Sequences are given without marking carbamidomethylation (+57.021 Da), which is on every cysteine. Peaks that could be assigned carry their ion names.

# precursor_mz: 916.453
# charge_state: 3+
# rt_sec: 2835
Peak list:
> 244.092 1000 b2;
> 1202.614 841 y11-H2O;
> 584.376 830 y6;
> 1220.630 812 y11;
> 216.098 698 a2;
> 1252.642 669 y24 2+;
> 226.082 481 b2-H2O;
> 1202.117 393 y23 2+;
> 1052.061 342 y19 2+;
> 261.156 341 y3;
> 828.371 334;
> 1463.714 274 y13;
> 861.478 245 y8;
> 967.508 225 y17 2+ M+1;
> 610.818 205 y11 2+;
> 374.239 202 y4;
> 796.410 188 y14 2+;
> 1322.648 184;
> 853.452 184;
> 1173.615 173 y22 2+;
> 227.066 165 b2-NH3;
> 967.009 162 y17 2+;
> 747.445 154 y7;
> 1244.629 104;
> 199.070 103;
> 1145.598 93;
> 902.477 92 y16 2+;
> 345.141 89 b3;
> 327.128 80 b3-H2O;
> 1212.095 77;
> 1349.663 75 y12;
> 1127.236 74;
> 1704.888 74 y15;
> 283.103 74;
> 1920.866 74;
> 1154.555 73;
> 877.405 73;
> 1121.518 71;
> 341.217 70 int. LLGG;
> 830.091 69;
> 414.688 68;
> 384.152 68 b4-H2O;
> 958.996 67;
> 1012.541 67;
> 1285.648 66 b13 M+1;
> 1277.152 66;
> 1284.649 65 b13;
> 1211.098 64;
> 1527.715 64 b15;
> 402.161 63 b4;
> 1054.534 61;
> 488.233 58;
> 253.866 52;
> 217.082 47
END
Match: NETGGGEGIEVLKNEPFDNYPLLGGK 99%
Chemical formula: C121H187N31O42 | Share of listed intensity explained: 81% | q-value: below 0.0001 | Protein's organism: Nezara viridula | Observed mass: 2746.337 Da | Order not shown by the fragments: N1-E2, G5-E7, G8-I9, P16-D18, P21-L22, G24-K26

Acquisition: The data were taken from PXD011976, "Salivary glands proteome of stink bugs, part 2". The biological source of the sample is Nezara viridula. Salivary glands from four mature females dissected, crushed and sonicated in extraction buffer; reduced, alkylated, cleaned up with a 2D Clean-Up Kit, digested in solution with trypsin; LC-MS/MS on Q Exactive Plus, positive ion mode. Experimental condition: material: salivary glands; sex and stage: mature female; extract: soluble protein extract, trypsin digest. The digesting enzyme was trypsin. Acquisition instrument: Q Exactive Plus.